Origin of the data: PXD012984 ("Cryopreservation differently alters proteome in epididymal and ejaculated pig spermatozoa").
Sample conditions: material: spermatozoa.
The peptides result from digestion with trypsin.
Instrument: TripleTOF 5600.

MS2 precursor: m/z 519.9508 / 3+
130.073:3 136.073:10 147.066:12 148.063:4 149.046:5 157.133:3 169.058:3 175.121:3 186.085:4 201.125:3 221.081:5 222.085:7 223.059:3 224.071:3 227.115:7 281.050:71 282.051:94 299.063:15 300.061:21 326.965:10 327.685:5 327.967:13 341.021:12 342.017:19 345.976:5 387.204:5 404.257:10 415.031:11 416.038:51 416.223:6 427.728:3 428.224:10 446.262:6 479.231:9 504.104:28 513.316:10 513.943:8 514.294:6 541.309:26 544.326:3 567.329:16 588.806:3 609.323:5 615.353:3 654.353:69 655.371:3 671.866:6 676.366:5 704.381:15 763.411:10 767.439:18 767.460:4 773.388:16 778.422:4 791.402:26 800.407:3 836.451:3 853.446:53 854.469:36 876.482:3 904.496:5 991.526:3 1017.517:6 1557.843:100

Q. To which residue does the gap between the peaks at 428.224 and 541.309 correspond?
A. The residue mass of leucine or isoleucine (L/I) is 113.084, which matches the gap of 113.085.

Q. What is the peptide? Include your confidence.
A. SRPSIYSLSYTKR, high

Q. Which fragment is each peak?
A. {"Y immonium": 136.073, "y1": 175.121, "b2-NH3": 227.115, "y5^2": 327.685, "b7-H2O^2": 387.204, "y3": 404.257, "b4": 428.224, "a5": 513.316, "precursor-H2O^3": 513.943, "b5": 541.309, "y4": 567.329, "y10^2": 609.323, "y5": 654.353, "b6": 704.381, "a7": 763.411, "y6": 767.439, "b7-H2O": 773.388, "b7": 791.402, "y7-H2O": 836.451, "y7": 854.469, "b8": 904.496, "b9": 991.526, "y8": 1017.517, "precursor": 1557.843}

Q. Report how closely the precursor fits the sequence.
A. m/z (calc) = 519.9510; error = -0.3 ppm.

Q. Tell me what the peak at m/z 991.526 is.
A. m/z 991.526 represents b9, namely the first 9 residues (SRPSIYSLS), charge 1+.